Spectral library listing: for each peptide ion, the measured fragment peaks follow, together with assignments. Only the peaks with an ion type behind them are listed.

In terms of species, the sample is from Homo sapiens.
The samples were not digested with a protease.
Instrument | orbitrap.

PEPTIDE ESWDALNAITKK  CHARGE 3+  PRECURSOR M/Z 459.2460
102.056 (113) = a1
129.103 (208) = y1-H2O
147.113 (89) = y1
159.092 (800) = imm. W
189.087 (61) = a2
199.072 (133) = b2-H2O
275.208 (71) = y2
299.172 (69) = internal ALN
373.150 (166) = internal WDA
376.256 (241) = y3
478.776 (72) = y9-NH3²⁺
489.339 (187) = y4
500.177 (98) = b4-H2O
560.376 (244) = y5
657.393 (113) = y6-NH3
674.419 (543) = y6
787.503 (377) = y7
858.543 (342) = y8
973.569 (999) = y9
1142.619 (333) = y10-NH3
1159.646 (169) = y10
Probability: 99%

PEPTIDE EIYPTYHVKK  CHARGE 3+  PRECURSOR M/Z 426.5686
102.056 (20) = a1
110.072 (20) = imm. H
129.102 (118) = y1-H2O
130.086 (40) = y1-NH3
136.076 (999) = imm. Y
147.113 (67) = y1
171.113 (39) = internal PT-CO
199.108 (37) = internal PT
215.139 (209) = a2
225.123 (28) = b2-H2O
243.135 (26) = b2
257.196 (19) = y2-H2O
261.125 (12) = internal YP
275.208 (38) = y2
301.130 (17) = internal YH
374.276 (28) = y3
402.179 (44) = internal TYH
499.233 (48) = internal PTYH
501.249 (29) = internal TYHV
511.332 (33) = y4
598.298 (52) = internal PTYHV
674.399 (91) = y5
726.394 (31) = internal PTYHVK
757.437 (12) = y6-H2O
775.446 (212) = y6
854.489 (114) = y7-H2O
872.499 (608) = y7
1035.563 (74) = y8
Probability: 99%

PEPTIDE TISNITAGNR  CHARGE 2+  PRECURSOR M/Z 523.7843
74.061 (54) = a1
86.097 (448) = imm. L/I
112.087 (90) = imm. R-NH3
175.120 (244) = y1
187.145 (908) = a2
215.139 (199) = b2
346.179 (81) = y3
398.203 (76) = b4-H2O
417.222 (132) = y4
518.269 (391) = y5
631.350 (103) = y6
745.395 (129) = y7
832.428 (999) = y8
Probability: 99%